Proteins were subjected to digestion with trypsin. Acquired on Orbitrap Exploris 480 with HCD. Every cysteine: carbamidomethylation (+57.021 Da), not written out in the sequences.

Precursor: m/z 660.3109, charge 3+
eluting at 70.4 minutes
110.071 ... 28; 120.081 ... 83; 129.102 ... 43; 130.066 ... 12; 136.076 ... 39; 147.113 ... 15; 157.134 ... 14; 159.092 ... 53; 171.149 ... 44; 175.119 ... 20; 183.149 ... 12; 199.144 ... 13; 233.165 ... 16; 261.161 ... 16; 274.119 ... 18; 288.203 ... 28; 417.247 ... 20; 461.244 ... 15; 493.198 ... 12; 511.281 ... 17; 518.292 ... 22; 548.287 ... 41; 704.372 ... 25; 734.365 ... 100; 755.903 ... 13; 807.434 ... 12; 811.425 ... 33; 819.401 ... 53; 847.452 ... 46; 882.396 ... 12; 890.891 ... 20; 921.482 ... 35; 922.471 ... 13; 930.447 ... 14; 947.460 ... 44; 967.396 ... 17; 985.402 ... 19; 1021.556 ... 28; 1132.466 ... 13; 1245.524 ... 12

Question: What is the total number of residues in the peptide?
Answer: Length: 16 residues.

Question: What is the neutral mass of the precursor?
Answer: From (m/z − 1.00728) × 3 we get 1977.911 Da.

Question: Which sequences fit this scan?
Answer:
* VVCGHCGNTFLWMELR 99%

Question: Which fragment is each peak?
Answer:
  110.07 H immonium
  120.08 F immonium
  159.09 W immonium
  171.15 a2
  175.12 y1
  199.14 b2
  233.17 internal-FL-CO
  261.16 internal-FL
  288.20 y2
  417.25 y3
  493.20 b9^2
  548.29 y4
  734.37 y5
  847.45 y6
  890.89 y14^2
  967.40 b9-H2O
  985.40 b9
  1132.47 b10
Probable co-eluting peptide: LLHITDNNLQDWTEIR (3+, m/z 661.01): y4 518.29, y5 704.37, b7 807.43, y6 819.40, b8 921.48, y7 947.46